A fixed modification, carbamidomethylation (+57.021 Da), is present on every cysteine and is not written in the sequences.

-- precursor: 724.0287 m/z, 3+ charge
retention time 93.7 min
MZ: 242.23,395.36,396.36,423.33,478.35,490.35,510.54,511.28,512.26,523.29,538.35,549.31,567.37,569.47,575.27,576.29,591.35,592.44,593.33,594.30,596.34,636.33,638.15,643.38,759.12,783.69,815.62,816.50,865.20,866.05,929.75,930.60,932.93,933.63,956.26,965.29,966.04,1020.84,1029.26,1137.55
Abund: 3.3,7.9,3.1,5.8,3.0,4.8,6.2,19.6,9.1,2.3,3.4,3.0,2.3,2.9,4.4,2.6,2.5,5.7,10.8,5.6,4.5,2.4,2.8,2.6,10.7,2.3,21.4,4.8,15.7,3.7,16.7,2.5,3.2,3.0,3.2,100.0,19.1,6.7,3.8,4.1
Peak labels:
242.23: b2
490.35: y4
523.29: b5-H2O
759.12: y13^2+
815.62: y14^2+ or y7
865.20: y15^2+
929.75: y16^2+
965.29: y17^2+
1029.26: y18^2+
Assignment: LQAEVLEEDLNTTSHPVM[Oxidation]K
How sure: 90%
PTMs: oxidation on M18
Formula: C92H152N24O34S
Theoretical neutral mass: 2169.0623 Da
Precursor mass error: +0.9 ppm
Bond coverage: 6 of 18
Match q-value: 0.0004
Protein's organism: Bdellovibrio bacteriovorus
Neutral mass: 2169.064 Da
Residues the ladder does not order: V5-L6, E7-H15, P16-K19

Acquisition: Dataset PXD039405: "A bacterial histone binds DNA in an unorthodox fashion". Recorded for this sample: organism: Bdellovibrio bacteriovorus; material: cells; extract: sucrose gradient top fraction (soluble cytosolic proteins); method: LTQ Orbitrap Velos, CID, 120 min stepped gradient. Digestion: trypsin. The fragmentation method was CID. MS2 resolution: low (0.5 m/z tolerance).